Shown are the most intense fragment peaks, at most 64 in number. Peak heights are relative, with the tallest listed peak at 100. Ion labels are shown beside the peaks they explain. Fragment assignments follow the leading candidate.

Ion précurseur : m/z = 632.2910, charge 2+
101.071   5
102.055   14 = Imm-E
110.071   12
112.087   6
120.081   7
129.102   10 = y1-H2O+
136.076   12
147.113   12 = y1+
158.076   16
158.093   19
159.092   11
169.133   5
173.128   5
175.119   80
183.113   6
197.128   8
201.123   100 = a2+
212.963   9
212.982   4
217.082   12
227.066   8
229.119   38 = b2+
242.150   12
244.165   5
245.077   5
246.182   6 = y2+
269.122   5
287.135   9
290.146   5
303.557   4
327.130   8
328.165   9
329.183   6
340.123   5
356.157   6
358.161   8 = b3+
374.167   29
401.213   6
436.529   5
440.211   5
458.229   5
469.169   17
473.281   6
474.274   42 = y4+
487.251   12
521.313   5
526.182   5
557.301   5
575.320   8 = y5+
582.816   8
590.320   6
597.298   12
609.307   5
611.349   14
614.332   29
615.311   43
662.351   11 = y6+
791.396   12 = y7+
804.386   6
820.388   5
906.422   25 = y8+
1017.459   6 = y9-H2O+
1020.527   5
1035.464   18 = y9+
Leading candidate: DLEDESTPMVK
Assignment confidence: 99%
Mods: none
Molecular formula: C52H86N12O22S
Calculated monoisotopic mass: 1262.5700 Da
Precursor mass error: -2.0 ppm
Share of listed intensity explained: 37%
Backbone bonds with an ion: 8 of 10
Protein: Endoplasmic reticulum transmembrane helix translocase (ATP13A1, F1MYA8)
Residues: 935-945
Taxon: Bos taurus
Neutral mass: 1262.567 Da
Order not shown by the fragments: D1-L2, P8-M9

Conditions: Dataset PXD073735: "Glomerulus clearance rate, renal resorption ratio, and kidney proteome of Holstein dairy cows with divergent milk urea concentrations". Sample: Bos taurus. Sample details: strain: German Holstein; material: kidney cortex and medulla; medium: total mixed ration, 15% crude protein. Peptides were generated by digestion with trypsin. The instrument in this experiment was Q Exactive HF.